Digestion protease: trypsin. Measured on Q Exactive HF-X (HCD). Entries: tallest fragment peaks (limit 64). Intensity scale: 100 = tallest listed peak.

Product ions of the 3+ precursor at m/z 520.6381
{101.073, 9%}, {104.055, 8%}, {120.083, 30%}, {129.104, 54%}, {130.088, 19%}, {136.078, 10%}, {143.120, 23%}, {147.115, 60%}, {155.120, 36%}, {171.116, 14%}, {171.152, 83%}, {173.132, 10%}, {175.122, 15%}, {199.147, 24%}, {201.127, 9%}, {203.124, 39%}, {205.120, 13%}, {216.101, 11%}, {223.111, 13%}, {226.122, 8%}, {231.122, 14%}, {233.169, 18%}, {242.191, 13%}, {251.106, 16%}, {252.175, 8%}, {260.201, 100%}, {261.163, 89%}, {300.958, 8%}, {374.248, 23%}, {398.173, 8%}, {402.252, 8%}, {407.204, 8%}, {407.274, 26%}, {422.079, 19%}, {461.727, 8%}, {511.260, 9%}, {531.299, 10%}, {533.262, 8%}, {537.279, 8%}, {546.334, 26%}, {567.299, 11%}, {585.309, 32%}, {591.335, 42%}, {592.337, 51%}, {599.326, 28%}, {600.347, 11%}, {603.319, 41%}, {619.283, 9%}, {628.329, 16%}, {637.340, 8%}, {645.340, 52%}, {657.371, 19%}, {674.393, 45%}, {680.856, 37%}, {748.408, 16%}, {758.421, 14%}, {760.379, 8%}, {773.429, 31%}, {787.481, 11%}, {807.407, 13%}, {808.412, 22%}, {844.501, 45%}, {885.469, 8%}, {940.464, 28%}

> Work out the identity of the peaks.
147.115 → y1
260.201 → y2
546.334 → y5
674.393 → y6
787.481 → y7
844.501 → y8
603.319 → b6
773.429 → b8
129.104 → y1-H2O
130.088 → y1-NH3
242.191 → y2-H2O
657.371 → y6-NH3
585.309 → b6-H2O
101.073 → imm(Q)

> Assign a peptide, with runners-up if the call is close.
KANTTSIGLQNTAIK
Assignment confidence: very high

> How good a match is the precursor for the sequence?
Expected m/z 520.6299; deviation +15.8 ppm.

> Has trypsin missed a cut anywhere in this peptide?
Yes, 1: after K1.

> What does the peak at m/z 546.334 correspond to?
The ion at m/z 546.334 is y5, corresponding to the last 5 residues (NTAIK), charge 1+.